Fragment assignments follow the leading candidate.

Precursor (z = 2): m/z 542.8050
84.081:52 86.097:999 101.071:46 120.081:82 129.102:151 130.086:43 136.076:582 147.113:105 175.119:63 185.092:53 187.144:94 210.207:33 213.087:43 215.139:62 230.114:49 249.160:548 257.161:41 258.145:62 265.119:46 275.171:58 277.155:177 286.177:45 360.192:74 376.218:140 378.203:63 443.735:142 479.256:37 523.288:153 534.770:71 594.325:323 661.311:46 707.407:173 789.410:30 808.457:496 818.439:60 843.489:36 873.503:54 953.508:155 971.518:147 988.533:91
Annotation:
y1 +K: 147.113
y2 +Q: 275.171
y3 +T: 376.218
y4 +F: 523.288
y5 +A: 594.325
y6 +I: 707.407
y7 +T: 808.457
y8 +Y: 971.518
b2 +IY: 277.155
b3 +T: 378.203
y1-H2O: 129.102
y1-NH3: 130.086
y2-H2O: 257.161
y2-NH3: 258.145
y8-H2O: 953.508
b3-H2O: 360.192
a2: 249.160
TI-CO internal: 187.144
TI internal: 215.139
TQ internal: 230.114
YT internal: 265.119
TIA internal: 286.177
imm. K-NH3: 84.081
imm. L/I: 86.097
imm. Q: 101.071
imm. F: 120.081
imm. Y: 136.076
Top hit: IYTIAFTQK - near certain, 99%
Molecular formula: C52H81N11O14
Precursor error: -0.9 ppm
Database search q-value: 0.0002
Source protein: Small ribosomal subunit protein eS1 (rps3ae, A0A2K5APE8)
Protein positions: 120-128
Protein's organism: Candidatus Nitrosocaldus
Order not fixed by the main ion series: none

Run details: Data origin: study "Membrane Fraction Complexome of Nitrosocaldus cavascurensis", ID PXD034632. The sample under study is from Candidatus Nitrosocaldus cavascurensis. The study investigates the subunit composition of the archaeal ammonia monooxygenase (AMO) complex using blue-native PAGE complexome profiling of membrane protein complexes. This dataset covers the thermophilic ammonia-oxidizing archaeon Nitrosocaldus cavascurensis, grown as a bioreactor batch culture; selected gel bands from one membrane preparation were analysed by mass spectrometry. The peptides result from digestion with trypsin. The mass spectrometer was Q Exactive HF. Fragments with a clear isotope pattern were recalculated as singly charged ions.